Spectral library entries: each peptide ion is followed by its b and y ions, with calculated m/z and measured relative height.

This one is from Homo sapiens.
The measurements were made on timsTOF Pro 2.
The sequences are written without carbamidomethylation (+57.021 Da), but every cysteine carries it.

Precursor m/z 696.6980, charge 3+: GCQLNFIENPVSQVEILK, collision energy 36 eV
260.197 93 y2+
346.118 91 b3+
373.281 38 y3+
459.202 37 b4+
502.324 80 y4+
506.806 76 y9++
573.245 41 b5+
601.392 81 y5+
684.890 66 y12++
720.313 50 b6+
729.451 67 y6+
816.483 83 y7+
833.397 87 b7+
915.551 56 y8+
936.017 39 y16++
962.440 37 b8+
1012.604 100 y9+
1076.483 51 b9+
1126.647 26 y10+
1255.689 42 y11+

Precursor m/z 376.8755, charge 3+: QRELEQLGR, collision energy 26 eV
232.140 39 y2+
285.167 31 b2+
345.224 100 y3+
414.210 58 b3+
473.283 35 y4+
527.294 32 b4+
602.326 32 y5+
656.336 92 b5+
784.395 24 b6+
844.452 25 y7+

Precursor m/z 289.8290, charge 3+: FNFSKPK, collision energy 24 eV
244.166 100 y2+
262.119 61 b2+
372.261 61 y3+
459.293 87 y4+
606.361 47 y5+

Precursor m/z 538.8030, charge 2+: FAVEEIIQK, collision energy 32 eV
219.113 23 b2+
275.171 39 y2+
318.181 8 b3+
388.255 33 y3+
447.224 24 b4+
501.340 15 y4+
576.266 10 b5+
630.382 24 y5+
689.350 6 b6+
759.425 42 y6+
858.493 100 y7+
929.530 28 y8+
930.493 6 b8+

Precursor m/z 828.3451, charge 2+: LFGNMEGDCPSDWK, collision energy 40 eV
261.160 60 b2+
318.181 57 b3+
333.192 45 y2+
432.224 53 b4+
448.219 29 y3+
535.251 21 y4+
563.265 35 b5+
632.304 100 y5+
692.307 44 b6+
749.329 15 b7+
792.334 93 y6+
864.356 29 b8+
907.361 34 y7+
964.383 84 y8+
1024.386 24 b9+
1093.426 56 y9+
1224.466 24 y10+
1323.498 19 b12+
1338.509 16 y11+
1395.530 37 y12+
1509.577 7 b13+

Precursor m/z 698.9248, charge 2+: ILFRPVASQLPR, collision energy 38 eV
227.175 37 b2+
374.244 82 b3+
513.314 63 y4+
530.345 82 b4+
600.346 46 y5+
671.383 44 y6+
726.466 68 b6+
770.452 59 y7+
797.503 69 b7+
867.505 100 y8+
884.535 35 b8+
1012.594 11 b9+
1125.678 51 b10+

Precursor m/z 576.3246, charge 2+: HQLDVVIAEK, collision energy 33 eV
460.277 75 y4+
593.304 50 b5+
773.440 100 y7+
886.524 71 y8+
1014.583 67 y9+

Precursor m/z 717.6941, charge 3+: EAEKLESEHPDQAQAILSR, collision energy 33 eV
330.130 42 b3+
375.235 37 y3+
488.319 26 y4+
527.246 35 b9++
549.799 67 y10++
559.356 43 y5+
571.309 23 b5+
575.772 59 b10++
618.328 38 y11++
687.415 37 y6+
697.315 52 b12++
700.351 64 b6+
726.365 36 y13++
758.452 26 y7+
787.383 27 b7+
790.887 73 y14++
796.863 20 b14++
847.429 54 y15++
886.510 37 y8+
911.476 100 y16++
916.426 13 b8+
975.998 29 y17++
1053.485 31 b9+
1098.590 30 y10+

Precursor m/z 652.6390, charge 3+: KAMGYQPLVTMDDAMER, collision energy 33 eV
331.180 30 b3+
340.165 73 b6++
388.201 33 b4+
388.692 43 b7++
435.202 47 y3+
445.234 47 b8++
484.694 54 y8++
506.239 23 y4+
545.292 35 b10++
551.265 21 b5+
621.266 4 y5+
639.297 37 y11++
679.323 79 b6+
703.326 39 y12++
736.293 100 y6+
761.357 32 b14++
776.376 18 b7+
867.333 46 y7+
889.460 42 b8+
968.381 89 y8+
988.528 22 b9+
1067.450 15 y9+
1089.576 16 b10+
1180.534 18 y10+
1277.586 13 y11+

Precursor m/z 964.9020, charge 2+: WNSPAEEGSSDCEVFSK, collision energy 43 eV
301.130 100 b2+
381.213 41 y3+
388.162 82 b3+
480.282 74 y4+
685.294 67 b6+
769.355 58 y6+
814.337 59 b7+
884.382 57 y7+
971.414 39 y8+
1115.467 30 y10+
1244.510 73 y11+
1373.552 32 y12+
1541.642 43 y14+

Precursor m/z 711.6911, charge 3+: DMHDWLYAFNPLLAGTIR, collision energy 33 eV
420.769 94 y8++
446.272 34 y4+
477.790 55 y9++
499.161 46 b4+
517.309 57 y5+
551.324 100 y10++
590.250 59 b9++
630.393 66 y6+
685.240 55 b5+
695.798 61 b11++
743.477 35 y7+
798.324 40 b6+
840.530 36 y8+
844.401 38 b14++
961.387 79 b7+
1032.424 29 b8+
1179.493 18 b9+

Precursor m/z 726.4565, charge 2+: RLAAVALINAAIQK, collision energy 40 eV
275.171 82 y2+
388.255 70 y3+
412.267 36 b4+
459.293 100 y4+
511.335 54 b5+
530.330 48 y5+
582.372 71 b6+
644.373 51 y6+
695.456 97 b7+
757.457 33 y7+
808.540 66 b8+
870.541 18 y8+
922.583 35 b9+
941.578 5 y9+
993.620 66 b10+
1040.646 27 y10+
1064.657 55 b11+
1111.683 5 y11+
1177.742 40 b12+
1295.805 19 y13+
1305.800 22 b13+